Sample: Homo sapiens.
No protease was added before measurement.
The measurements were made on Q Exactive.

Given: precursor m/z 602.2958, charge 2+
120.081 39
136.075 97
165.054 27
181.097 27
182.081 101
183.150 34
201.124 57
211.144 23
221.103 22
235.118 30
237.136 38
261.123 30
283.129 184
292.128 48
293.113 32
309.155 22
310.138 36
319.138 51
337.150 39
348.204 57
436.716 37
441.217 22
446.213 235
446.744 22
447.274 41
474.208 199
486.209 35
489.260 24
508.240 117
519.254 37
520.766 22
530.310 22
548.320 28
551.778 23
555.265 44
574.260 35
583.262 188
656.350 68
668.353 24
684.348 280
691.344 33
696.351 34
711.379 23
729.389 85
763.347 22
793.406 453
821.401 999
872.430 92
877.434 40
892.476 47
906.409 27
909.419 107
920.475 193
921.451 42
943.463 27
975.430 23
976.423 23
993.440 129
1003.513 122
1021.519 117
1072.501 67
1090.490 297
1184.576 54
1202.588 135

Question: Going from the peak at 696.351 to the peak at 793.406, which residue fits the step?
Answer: Gap: 97.055 | Match: proline (P) | Residue mass: 97.053

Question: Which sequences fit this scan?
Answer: IPSNFHPTQY, confident

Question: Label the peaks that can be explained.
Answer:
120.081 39 F immonium
136.075 97 Y immonium
165.054 27 unknown
181.097 27 unknown
182.081 101 y1
183.150 34 a2
201.124 57 unknown
211.144 23 b2
221.103 22 unknown
235.118 30 unknown
237.136 38 unknown
261.123 30 unknown
283.129 184 unknown
292.128 48 y2-H2O
293.113 32 y2-NH3
309.155 22 unknown
310.138 36 y2
319.138 51 unknown
337.150 39 unknown
348.204 57 unknown
436.716 37 unknown
441.217 22 unknown
446.213 235 unknown
446.744 22 unknown
447.274 41 unknown
474.208 199 unknown
486.209 35 internal-SNFH
489.260 24 unknown
508.240 117 y4
519.254 37 unknown
520.766 22 unknown
530.310 22 unknown
548.320 28 unknown
551.778 23 unknown
555.265 44 unknown
574.260 35 unknown
583.262 188 internal-PSNFH
656.350 68 unknown
668.353 24 a6
684.348 280 unknown
691.344 33 unknown
696.351 34 b6
711.379 23 unknown
729.389 85 unknown
763.347 22 unknown
793.406 453 b7
821.401 999 unknown
872.430 92 unknown
877.434 40 unknown
892.476 47 unknown
906.409 27 y7
909.419 107 unknown
920.475 193 unknown
921.451 42 unknown
943.463 27 unknown
975.430 23 y8-H2O
976.423 23 y8-NH3
993.440 129 y8
1003.513 122 unknown
1021.519 117 unknown
1072.501 67 unknown
1090.490 297 y9
1184.576 54 unknown
1202.588 135 unknown

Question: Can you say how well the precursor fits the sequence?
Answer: Calc. m/z 602.2933, error +4.2 ppm.

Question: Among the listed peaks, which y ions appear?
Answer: y1, y2, y4, y7, y8 and y9.

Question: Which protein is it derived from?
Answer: Trafficking protein particle complex subunit 8 (TRAPPC8, Q9Y2L5), residues 726 to 735.